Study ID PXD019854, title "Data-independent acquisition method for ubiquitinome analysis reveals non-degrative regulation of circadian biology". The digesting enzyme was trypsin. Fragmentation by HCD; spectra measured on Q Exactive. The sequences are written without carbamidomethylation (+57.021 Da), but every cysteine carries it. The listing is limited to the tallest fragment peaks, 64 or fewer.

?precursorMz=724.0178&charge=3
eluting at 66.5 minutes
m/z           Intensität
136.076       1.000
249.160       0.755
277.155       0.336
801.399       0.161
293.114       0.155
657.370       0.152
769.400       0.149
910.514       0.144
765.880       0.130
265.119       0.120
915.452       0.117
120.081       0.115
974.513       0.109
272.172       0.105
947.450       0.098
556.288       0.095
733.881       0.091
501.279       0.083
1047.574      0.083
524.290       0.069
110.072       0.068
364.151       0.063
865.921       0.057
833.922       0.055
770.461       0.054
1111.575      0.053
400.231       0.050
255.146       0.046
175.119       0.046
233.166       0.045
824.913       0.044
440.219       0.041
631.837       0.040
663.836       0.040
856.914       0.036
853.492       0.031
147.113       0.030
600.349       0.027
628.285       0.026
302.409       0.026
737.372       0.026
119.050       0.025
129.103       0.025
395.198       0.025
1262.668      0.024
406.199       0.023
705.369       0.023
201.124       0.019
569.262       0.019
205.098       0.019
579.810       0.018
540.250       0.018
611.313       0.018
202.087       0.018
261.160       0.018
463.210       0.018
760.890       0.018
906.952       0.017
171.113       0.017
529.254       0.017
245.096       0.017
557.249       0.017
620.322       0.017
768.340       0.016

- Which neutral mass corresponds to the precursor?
  It comes to 2169.032 Da, via (m/z − 1.00728) × 3.

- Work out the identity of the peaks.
  imm(Y) 136.08, a2 249.16, b2 277.16, y15^2+ 801.40, internal YE 293.11, y6 657.37, y15-CH4SO^2+ 769.40, y9-CH4SO 910.51, y14^2+ 765.88, internal YE-CO 265.12, y17-CH4SO^2+ 915.45, imm(F) 120.08, y9 974.51, y2 272.17, y17^2+ 947.45, y10^2+ 556.29, y14-CH4SO^2+ 733.88, y4 501.28, y10-CH4SO 1047.57, y10-CH4SO^2+ 524.29, imm(H) 110.07, internal YEA 364.15, y16^2+ 865.92, y16-CH4SO^2+ 833.92, y7 770.46, y10 1111.58, y3 400.23, y2-NH3 255.15, y1 175.12, b3 440.22, y12-CH4SO^2+ 631.84, y12^2+ 663.84, y16-H2O^2+ 856.91, y8-CH4SO 853.49, y5 600.35, y13^2+ 737.37, y12-CH4SO 1262.67, internal LYE 406.20, y13-CH4SO^2+ 705.37, internal VT 201.12, b4 569.26, internal GF 205.10, y11-H2O^2+ 611.31, internal IG 171.11, y11^2+ 620.32

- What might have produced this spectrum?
  1. YLYEAGFSQHGM(+15.99)IGVTQPR (very strong)